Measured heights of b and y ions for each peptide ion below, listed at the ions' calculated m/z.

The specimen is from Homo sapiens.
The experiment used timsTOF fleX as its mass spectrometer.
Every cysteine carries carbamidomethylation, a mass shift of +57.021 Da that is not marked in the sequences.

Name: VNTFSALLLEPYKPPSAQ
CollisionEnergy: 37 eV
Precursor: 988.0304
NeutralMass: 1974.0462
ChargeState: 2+
mz: [462.235,499.251,549.267,627.346,733.388,846.472,887.462,959.556,1016.505,1088.599,1129.589,1242.673,1348.715]
rel_int: [88,100,56,75,77,91,71,49,75,91,73,36,22]
assignment: ["b4","y5","b5","y6","b7","b8","y8","b9","y9","b10","y10","y11","b12"]

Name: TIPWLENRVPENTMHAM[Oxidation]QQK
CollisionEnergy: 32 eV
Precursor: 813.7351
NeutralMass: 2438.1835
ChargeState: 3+
mz: [379.684,603.835,611.355,621.302,665.798,668.356,758.361,775.902,945.470,971.467,1010.542,1109.610,1113.033]
rel_int: [73,56,38,7,50,100,36,55,60,34,53,62,77]
assignment: ["y6^2","b10^2","b5","y5","y11^2","b11^2","y6","b13^2","b16^2","y16^2","b8","b9","y18^2"]

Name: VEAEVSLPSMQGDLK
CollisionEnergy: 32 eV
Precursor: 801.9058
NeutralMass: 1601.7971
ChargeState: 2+
mz: [229.118,300.155,429.198,432.245,528.266,560.304,615.298,691.344,728.383,778.376,825.435,875.429,988.513,1075.545,1174.614,1303.656]
rel_int: [49,22,100,28,31,27,18,16,28,20,13,26,16,17,17,17]
assignment: ["b2","b3","b4","y4","b5","y5","b6","y6","b7","y7","b8","y8","y9","y10","y11","y12"]

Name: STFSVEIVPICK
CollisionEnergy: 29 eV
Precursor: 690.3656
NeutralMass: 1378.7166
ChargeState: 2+
mz: [517.280,522.256,616.349,651.298,729.433,764.383,858.475,863.451,957.544,1044.576,1073.588]
rel_int: [100,39,54,37,37,38,86,40,27,58,70]
assignment: ["y4","b5","y5","b6","y6","b7","y7","b8","y8","y9","b10"]

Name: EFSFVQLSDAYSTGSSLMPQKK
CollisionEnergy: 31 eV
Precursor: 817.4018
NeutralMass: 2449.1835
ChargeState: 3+
mz: [511.219,610.287,631.360,738.346,800.388,856.930,920.959,970.493,975.529,1044.027,1087.544,1163.609]
rel_int: [37,10,38,50,47,69,57,100,34,66,49,47]
assignment: ["b4","b5","y5","b6","y15^2","y16^2","y17^2","y18^2","y9","y19^2","y20^2","y11"]

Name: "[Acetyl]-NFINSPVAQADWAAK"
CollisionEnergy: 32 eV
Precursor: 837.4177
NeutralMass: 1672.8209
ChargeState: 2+
mz: [289.187,475.266,661.330,789.389,814.409,860.426,885.446,1013.505,1084.542,1199.569]
rel_int: [95,61,49,100,58,95,86,46,57,77]
assignment: ["y3","y4","y6","y7","b7","y8","b8","b9","b10","b11"]